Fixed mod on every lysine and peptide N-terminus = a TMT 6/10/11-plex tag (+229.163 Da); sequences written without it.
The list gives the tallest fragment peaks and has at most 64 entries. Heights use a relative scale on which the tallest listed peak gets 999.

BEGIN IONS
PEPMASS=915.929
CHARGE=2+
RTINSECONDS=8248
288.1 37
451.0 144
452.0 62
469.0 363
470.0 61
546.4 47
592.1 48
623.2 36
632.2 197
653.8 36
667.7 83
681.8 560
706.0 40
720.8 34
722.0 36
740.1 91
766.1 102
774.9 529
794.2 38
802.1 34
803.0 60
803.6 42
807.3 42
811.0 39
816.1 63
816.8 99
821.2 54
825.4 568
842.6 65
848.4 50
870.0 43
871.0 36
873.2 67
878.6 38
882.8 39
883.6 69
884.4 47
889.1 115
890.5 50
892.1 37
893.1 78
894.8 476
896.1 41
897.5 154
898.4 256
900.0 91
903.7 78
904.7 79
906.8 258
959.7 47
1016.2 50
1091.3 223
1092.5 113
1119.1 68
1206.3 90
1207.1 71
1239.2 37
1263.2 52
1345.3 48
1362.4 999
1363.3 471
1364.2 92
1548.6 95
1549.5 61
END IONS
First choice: QYANDNGVDGVWTY (0.99)
Formula: C79[13C]4H116N19[15N]O27 | Calculated monoisotopic mass: 1829.8423 Da | Cleavages seen: 5 of 13 | Protein: Immunoglobulin G-binding protein G (spg, P06654) | Position in protein: 328-341 | Specificity: one end was not made by the enzyme
Peaks accounted for:
* 451.0 = y3-18
* 469.0 = y3
* 470.0 = y3 isotope
* 592.1 = b3
* 740.1 = y6
* 906.8 = p-18^2+
* 1091.3 = b8
* 1092.5 = b8 isotope
* 1206.3 = b9
* 1207.1 = b9 isotope
* 1239.2 = y11
* 1362.4 = b11
* 1363.3 = b11 isotope
* 1548.6 = b12
* 1549.5 = b12 isotope

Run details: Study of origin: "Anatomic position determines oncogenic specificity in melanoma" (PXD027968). The specimen is from Homo sapiens. Sample details: strain: WM3918; material: melanoma cells; genotype: CRKL overexpression; extract: anti-V5 immunoprecipitation; multiplexed groups: V5-tagged CRKL bait (6 replicates) and untagged CRKL control (5 replicates). Proteolysis: trypsin. The instrument was Orbitrap Fusion Lumos, and the fragmentation method was CID. Expect fragment mass errors of up to 0.5 m/z.